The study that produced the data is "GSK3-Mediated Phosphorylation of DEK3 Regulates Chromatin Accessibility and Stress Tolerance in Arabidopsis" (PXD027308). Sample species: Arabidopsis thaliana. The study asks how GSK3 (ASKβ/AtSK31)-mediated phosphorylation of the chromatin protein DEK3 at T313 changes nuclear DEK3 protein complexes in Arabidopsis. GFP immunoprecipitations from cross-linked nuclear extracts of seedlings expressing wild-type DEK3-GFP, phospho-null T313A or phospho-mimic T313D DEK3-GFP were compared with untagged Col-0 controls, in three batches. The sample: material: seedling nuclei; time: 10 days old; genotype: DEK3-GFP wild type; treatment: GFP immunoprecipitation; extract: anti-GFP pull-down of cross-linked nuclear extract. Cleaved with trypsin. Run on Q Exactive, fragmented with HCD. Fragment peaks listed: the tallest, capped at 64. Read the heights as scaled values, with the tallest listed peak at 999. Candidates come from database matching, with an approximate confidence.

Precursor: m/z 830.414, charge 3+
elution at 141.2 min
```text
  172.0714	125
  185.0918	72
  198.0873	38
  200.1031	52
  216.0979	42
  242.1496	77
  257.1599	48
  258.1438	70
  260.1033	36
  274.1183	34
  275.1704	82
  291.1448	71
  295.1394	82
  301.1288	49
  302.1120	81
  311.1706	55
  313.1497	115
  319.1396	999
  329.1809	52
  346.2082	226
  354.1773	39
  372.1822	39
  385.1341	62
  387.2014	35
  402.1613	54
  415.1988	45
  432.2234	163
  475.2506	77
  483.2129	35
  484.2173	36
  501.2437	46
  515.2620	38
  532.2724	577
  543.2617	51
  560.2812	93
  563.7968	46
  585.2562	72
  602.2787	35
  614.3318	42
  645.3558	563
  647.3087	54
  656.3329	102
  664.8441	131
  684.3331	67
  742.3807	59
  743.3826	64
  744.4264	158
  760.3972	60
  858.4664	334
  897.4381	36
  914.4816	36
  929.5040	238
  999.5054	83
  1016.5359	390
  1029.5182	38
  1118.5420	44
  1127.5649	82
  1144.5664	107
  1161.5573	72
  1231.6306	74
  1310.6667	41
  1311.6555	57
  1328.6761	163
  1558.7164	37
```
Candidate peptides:
* NGFIQSLK(carb)DDPSQSANVLGEAQK, probability 90%
Formula: C105H169N31O39
Calculated mass: 2488.2194 Da
Explained intensity: 85%
Cleavages seen: 17 of 22
From protein: Immunoglobulin G-binding protein A (spa, P38507)
Residues: 62-84
Taxon: Staphylococcus aureus
Neutral mass: 2488.220 Da
Residues whose order the peaks leave open: N1-G2, K8-D10, S12-Q13, Q22-K23
Fragment assignments: 172.07 b2; 185.09 PS internal; 198.09 QS-H2O internal; 200.10 AQ internal; 216.10 QS internal; 242.15 IQ internal; 257.16 y2-H2O; 258.14 y2-NH3; 275.17 y2; 291.14 a3; 295.14 PSQ-H2O internal; 301.13 b3-H2O; 302.11 b3-NH3; 313.15 PSQ internal; 319.14 b3; 329.18 y3-NH3; 346.21 y3; 402.16 K(carb)DD internal; 415.20 b4-NH3; 432.22 b4; 475.25 y4; 532.27 y5; 560.28 b5; 563.80 y11-H2O^2; 645.36 y6; 647.31 b6; 656.33 y13-NH3^2; 664.84 y13^2; 742.38 b7-H2O; 744.43 y7; 760.40 b7; 858.47 y8; 929.50 y9; 999.51 y10-NH3; 1016.54 y10; 1127.56 y11-NH3; 1161.56 b10; 1231.63 y12; 1310.67 y13-H2O; 1311.66 y13-NH3; 1328.68 y13